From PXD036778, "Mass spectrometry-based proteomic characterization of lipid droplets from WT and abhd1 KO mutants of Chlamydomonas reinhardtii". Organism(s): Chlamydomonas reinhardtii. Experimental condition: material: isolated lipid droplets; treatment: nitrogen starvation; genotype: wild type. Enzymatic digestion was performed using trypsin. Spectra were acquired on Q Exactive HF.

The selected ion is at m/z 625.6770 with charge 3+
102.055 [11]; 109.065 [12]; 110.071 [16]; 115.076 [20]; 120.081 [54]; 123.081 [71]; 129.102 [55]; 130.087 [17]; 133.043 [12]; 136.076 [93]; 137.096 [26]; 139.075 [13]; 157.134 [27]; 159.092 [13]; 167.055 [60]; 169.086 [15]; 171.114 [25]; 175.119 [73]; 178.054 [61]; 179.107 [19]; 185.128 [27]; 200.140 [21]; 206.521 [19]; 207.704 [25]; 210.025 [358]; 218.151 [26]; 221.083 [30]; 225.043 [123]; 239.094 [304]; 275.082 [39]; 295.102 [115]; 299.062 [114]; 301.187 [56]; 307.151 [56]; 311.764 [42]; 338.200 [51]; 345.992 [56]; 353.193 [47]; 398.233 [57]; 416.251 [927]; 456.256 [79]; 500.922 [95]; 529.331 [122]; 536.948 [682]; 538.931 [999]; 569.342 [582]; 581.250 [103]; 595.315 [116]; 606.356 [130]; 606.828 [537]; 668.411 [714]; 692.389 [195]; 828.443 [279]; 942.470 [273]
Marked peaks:
m/z 129.102: y1-H2O
m/z 130.087: y1-NH3
m/z 133.043: C(cam) immonium
m/z 136.076: Y immonium
m/z 157.134: int AL-CO
m/z 171.114: int AV
m/z 185.128: int AL
m/z 200.140: y2-H2O
m/z 218.151: y2
m/z 275.082: int C(+57.02)N
m/z 301.187: y3-H2O
m/z 398.233: y4-H2O
m/z 416.251: y4
m/z 456.256: b4
m/z 529.331: y5
m/z 569.342: b5
m/z 595.315: y11-H2O²⁺
m/z 668.411: b6
m/z 692.389: y6
m/z 828.443: b7
m/z 942.470: b8
Ranking:
1) RLDALVC(+57.02)NAAVYLPTAK (high)
Modified residues: carbamidomethylation on C7
Monoisotopic mass: 1874.0084 Da
Explained intensity: 46%
Backbone bonds with an ion: 9 of 16
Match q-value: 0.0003
Protein match: Protochlorophyllide reductase, chloroplastic (PORA, Q39617)
Protein's organism: Chlamydomonas reinhardtii
Precursor neutral mass: 1874.009 Da